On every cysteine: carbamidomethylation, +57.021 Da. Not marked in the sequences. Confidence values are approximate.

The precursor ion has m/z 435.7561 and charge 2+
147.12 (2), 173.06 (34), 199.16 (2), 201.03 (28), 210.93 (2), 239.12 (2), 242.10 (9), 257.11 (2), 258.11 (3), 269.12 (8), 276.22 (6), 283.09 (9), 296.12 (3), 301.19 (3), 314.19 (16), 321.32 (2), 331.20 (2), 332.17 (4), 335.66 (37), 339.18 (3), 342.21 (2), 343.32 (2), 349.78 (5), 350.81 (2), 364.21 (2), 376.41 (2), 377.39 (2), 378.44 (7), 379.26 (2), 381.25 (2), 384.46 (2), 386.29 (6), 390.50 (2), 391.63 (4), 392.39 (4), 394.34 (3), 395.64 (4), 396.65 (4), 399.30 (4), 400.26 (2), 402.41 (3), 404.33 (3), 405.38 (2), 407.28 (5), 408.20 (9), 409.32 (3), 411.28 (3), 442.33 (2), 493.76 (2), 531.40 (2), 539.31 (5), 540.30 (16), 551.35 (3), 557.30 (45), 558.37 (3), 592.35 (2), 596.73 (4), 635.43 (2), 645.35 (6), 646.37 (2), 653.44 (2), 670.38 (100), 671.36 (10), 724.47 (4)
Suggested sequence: SLIQPGQK [near certain, 99%]
Molecular formula: C38H67N11O12 | Calculated monoisotopic mass: 869.4971 Da | Precursor error: +0.7 ppm | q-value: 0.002 | From protein: Thiol peroxidase, putative (tpx, Q601B9) | Cleavage: one end was not made by the enzyme | Residues whose order the peaks leave open: S1-L2, G6-Q7
Marked peaks:
147.12 2 y(1)
173.06 34 a(2)
199.16 2 ?
201.03 28 b(2)
210.93 2 ?
239.12 2 ?
242.10 9 ?
257.11 2 y(2)-H2O
258.11 3 y(2)-NH3
269.12 8 ?
276.22 6 ?
283.09 9 ?
296.12 3 b(3)-H2O
301.19 3 ?
314.19 16 b(3)
321.32 2 ?
331.20 2 ?
332.17 4 y(3)
335.66 37 y(6)²⁺
339.18 3 ?
342.21 2 ?
343.32 2 ?
349.78 5 ?
350.81 2 ?
364.21 2 ?
376.41 2 ?
377.39 2 ?
378.44 7 ?
379.26 2 ?
381.25 2 ?
384.46 2 ?
386.29 6 ?
390.50 2 ?
391.63 4 ?
392.39 4 ?
394.34 3 ?
395.64 4 ?
396.65 4 ?
399.30 4 ?
400.26 2 ?
402.41 3 ?
404.33 3 ?
405.38 2 ?
407.28 5 ?
408.20 9 ?
409.32 3 ?
411.28 3 ?
442.33 2 b(4)
493.76 2 ?
531.40 2 ?
539.31 5 b(5)
540.30 16 y(5)-NH3
551.35 3 ?
557.30 45 y(5)
558.37 3 y(5) M+1
592.35 2 ?
596.73 4 ?
635.43 2 ?
645.35 6 ?
646.37 2 ?
653.44 2 ?
670.38 100 y(6)
671.36 10 y(6) M+1
724.47 4 b(7)

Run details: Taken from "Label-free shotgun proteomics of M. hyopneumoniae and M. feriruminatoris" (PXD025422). The study covers Mesomycoplasma hyopneumoniae 232 and Mycoplasma feriruminatoris. The sample: strain: 232; material: cells; medium: Hayflick medium without glucose with 0.5% sodium pyruvate; time: 48 h growth. Proteins were proteolysed with trypsin. The instrument was LTQ Orbitrap Velos, and the fragmentation method was CID. Low-resolution MS/MS; allow 0.5 m/z on fragment masses.